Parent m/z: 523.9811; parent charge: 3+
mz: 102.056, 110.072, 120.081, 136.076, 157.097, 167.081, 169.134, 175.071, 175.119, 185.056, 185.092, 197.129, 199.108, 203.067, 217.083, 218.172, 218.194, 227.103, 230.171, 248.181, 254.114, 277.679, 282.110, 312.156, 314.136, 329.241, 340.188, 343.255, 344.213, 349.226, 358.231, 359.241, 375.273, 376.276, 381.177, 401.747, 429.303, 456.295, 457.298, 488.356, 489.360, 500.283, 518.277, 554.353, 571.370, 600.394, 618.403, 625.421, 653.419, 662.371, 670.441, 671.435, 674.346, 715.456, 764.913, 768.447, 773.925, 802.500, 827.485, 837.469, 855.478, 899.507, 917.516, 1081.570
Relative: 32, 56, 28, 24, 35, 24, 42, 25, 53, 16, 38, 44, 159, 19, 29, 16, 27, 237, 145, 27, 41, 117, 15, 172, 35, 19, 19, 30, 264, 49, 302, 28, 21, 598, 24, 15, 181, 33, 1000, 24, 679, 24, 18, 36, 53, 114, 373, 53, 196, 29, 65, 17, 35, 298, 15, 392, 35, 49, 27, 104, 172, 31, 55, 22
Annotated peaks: 376.276 y1 +K(tmt) | 489.360 y2 +L | 618.403 y3 +E | 715.456 y4 +P | 358.231 y4^2 | 401.747 y5^2 +S | 917.516 y6 +D | 344.213 b1 +(tmt)-N | 457.298 b2 +I | 554.353 b3 +P | 653.419 b4 +V | 768.447 b5 +D | 855.478 b6 +S | 1081.570 b8 +PE | 600.394 y3-18 | 349.226 y4-18^2 | 899.507 y6-18 | 500.283 y7-17^2 | 837.469 b6-18 | 429.303 a2 | 625.421 a4 | 827.485 a6 | 157.097 int(SP-28) | 167.081 int(SP-18) | 169.134 int(PV-28) | 175.071 int(DS-28) | 185.056 int(DS-18) | 185.092 int(SP) | 197.129 int(PV) | 199.108 int(PE-28) | 203.067 int(DS) | 227.103 int(PE) | 312.156 int(PVD) | 314.136 int(SPE) | 340.188 int(PEL) | 102.056 imm(E) | 230.171 tag ion
Peptide: (tmt)-NIPVDSPELK(tmt)
Certainty: very high, 99%
Lower-ranked matches: none
Modifications: a TMT 6/10/11-plex tag on the N-terminus and a TMT 6/10/11-plex tag on K10 | Calculated monoisotopic mass: 1568.9180 Da | Precursor error: +2.2 ppm | Share of listed intensity explained: 87% | Backbone bonds with an ion: 9 of 9 | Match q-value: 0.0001

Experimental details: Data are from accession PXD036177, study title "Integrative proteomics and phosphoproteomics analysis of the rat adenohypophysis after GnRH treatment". Species: Rattus norvegicus. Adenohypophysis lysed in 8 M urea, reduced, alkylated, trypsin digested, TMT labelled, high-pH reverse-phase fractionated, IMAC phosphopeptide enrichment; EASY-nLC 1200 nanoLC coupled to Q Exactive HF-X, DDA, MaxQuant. Recorded for this sample: material: adenohypophysis; multiplexed conditions: negative control and GnRH (gonadorelin) treated. Digestion of the proteins employed trypsin. Fragmentation was carried out by HCD.